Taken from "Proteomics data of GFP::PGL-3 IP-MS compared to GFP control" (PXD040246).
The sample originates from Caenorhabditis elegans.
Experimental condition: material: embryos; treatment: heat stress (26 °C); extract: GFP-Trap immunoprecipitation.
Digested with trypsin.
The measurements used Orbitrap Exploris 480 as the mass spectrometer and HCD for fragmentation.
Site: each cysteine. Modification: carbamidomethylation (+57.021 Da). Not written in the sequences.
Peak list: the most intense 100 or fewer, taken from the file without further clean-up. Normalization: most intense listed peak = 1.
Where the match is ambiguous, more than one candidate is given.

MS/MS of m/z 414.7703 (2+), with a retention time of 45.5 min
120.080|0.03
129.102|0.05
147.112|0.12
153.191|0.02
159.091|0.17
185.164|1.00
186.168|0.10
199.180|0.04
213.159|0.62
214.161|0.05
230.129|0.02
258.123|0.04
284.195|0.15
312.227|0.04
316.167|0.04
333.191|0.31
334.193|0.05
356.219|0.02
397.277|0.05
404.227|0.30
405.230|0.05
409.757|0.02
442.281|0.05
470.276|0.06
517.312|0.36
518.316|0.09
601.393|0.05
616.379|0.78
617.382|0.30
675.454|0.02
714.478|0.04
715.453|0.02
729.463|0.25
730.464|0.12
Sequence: VLVLAWK - near certain
Mods: none | Monoisotopic mass: 827.5269 Da | Error: -1.0 ppm | Intensity explained: 94% | Bond coverage: 6 of 6 | Protein: Defective in cullin neddylation protein 1 (dcn-1, Q9U3C8) | Location: 105-111 | Organism: Caenorhabditis elegans | Neutral mass: 827.526 Da
Fragment ions:
185.164: a2
616.379: y5
213.159: b2
517.312: y4
333.191: y2
404.227: y3
617.382: y5 M+1
729.463: y6
159.091: imm W
284.195: int(VLA)
147.112: y1
730.464: y6 M+1
186.168: a2 M+1
518.316: y4 M+1
470.276: int(VLAW)
397.277: int(LVLA)
334.193: y2 M+1
405.230: y3 M+1
214.161: b2 M+1
129.102: y1-H2O
258.123: int(AW)
312.227: b3
316.167: y2-NH3
230.129: int(AW-CO)